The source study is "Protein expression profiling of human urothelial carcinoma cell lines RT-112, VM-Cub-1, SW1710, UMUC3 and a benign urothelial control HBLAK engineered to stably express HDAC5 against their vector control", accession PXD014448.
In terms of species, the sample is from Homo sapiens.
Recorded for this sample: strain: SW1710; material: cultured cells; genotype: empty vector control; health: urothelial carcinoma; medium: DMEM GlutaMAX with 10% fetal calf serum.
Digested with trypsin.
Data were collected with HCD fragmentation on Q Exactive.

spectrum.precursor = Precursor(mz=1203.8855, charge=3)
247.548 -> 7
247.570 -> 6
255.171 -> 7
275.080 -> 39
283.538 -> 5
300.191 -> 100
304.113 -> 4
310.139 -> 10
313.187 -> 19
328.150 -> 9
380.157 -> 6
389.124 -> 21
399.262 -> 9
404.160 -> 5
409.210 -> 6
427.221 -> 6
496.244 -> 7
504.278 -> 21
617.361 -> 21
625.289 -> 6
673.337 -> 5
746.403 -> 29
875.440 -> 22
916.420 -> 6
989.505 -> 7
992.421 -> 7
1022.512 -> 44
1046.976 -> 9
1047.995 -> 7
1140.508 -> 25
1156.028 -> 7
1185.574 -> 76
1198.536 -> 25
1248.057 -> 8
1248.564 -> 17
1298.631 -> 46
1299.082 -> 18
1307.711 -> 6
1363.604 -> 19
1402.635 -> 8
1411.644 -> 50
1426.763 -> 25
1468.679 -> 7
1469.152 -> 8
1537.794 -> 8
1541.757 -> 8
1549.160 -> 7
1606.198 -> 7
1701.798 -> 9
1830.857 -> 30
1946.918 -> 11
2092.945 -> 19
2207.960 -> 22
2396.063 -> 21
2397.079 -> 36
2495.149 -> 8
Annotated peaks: 504.278 y4, 617.361 y5, 746.403 y6, 875.440 y7, 1022.512 y8, 1185.574 y9, 1426.763 y11, 1541.757 y12, 1701.798 y13, 1830.857 y14, 2092.945 y16, 1046.976 y16^2, 2207.960 y17, 2396.063 y19, 1198.536 y19^2, 2495.149 y20, 1248.057 y20^2, 1411.644 y23^2, 1469.152 y24^2, 1549.160 y25^2, 1606.198 y26^2, 300.191 b3, 399.262 b4, 673.337 b6, 1402.635 b13, 275.080 int NC(+57.02), 304.113 int STD, 310.139 int PET-H2O, 313.187 int VVN, 328.150 int PET, 404.160 int C(+57.02)DK, 427.221 int PETV, 1248.564 y20^2+i, 2397.079 y19+i
Likeliest peptide: TVVVNC(+57.02)N(+0.98)PETVSTDFDEC(+57.02)DKLYFEELSLER
Assignment confidence: fair
Next best: TVVVNC(+57.02)NPETVSTDFDEC(+57.02)DKLYFEELSLER as its M+1 isotope (speculative)
Precursor neutral mass: 3608.635 Da